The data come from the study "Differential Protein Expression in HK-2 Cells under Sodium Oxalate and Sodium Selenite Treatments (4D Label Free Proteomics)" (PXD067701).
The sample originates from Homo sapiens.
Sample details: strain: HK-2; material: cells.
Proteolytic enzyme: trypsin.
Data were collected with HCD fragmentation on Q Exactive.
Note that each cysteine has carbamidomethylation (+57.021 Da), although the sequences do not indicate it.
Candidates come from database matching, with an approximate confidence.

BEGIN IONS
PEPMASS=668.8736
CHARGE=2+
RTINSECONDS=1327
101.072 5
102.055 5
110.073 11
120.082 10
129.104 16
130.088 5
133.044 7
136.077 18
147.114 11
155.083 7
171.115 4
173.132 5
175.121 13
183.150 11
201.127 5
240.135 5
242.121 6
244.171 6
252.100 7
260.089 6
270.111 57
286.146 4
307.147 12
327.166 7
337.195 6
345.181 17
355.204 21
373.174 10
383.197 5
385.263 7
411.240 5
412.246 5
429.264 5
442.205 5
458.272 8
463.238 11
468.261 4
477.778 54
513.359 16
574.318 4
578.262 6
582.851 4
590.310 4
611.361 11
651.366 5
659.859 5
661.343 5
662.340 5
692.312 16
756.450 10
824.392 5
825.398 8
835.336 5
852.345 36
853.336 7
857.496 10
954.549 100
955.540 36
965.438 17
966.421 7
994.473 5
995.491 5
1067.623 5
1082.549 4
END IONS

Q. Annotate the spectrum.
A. 175.121 is y1 +R; 385.263 is y3 +PL; 513.359 is y4 +K; 756.450 is y7 +GAD; 857.496 is y8 +T; 954.549 is y9 +P; 477.778 is y9^2; 1067.623 is y10 +L; 582.851 is y11^2 +P; 611.361 is y12^2 +G; 270.111 is b3 +DGP; 383.197 is b4 +L; 824.392 is b9; 252.100 is b3-18; 242.121 is a3; 355.204 is a4; 659.859 is precursor-18^2; 155.083 is int GP

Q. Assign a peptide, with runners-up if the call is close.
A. DGPLPTGADKPLR - very strong

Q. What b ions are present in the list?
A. b3, b4 and b9.

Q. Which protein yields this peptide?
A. Far upstream element-binding protein 3 (FUBP3, Q96I24), residues 201 to 213.